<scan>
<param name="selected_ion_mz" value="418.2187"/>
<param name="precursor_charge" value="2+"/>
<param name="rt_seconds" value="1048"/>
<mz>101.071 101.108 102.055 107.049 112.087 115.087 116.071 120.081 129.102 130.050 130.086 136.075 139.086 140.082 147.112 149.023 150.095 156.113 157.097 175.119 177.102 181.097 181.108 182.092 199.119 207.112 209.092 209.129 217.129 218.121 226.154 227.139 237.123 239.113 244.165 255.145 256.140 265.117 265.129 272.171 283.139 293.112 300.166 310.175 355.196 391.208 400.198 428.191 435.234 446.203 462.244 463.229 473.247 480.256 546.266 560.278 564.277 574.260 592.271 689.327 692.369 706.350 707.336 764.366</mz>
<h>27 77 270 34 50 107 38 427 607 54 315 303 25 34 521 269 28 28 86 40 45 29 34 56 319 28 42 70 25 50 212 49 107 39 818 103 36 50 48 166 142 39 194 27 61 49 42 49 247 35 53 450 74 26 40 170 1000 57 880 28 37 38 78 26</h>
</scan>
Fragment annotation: 147.112: y1 +K | 244.165: y2 +P | 707.336: y6 | 592.271: b5 | 689.327: b6 +P | 129.102: y1-18 | 130.086: y1-17 | 226.154: y2-18 | 227.139: y2-17 | 574.260: b5-18 | 101.108: a1 | 564.277: a5 | 101.071: imm Q | 136.075: imm Y
Sequence: KQDYGPK (75%)
Observed mass: 834.423 Da

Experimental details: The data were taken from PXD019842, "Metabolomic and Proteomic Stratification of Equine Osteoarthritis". The sample comes from Equus caballus. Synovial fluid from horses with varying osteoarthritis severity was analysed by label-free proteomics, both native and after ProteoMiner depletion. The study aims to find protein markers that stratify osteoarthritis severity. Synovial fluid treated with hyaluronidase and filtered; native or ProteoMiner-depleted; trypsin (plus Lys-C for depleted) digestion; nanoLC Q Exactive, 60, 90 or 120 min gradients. Proteolysis was carried out with trypsin. Spectrometer: Q Exactive.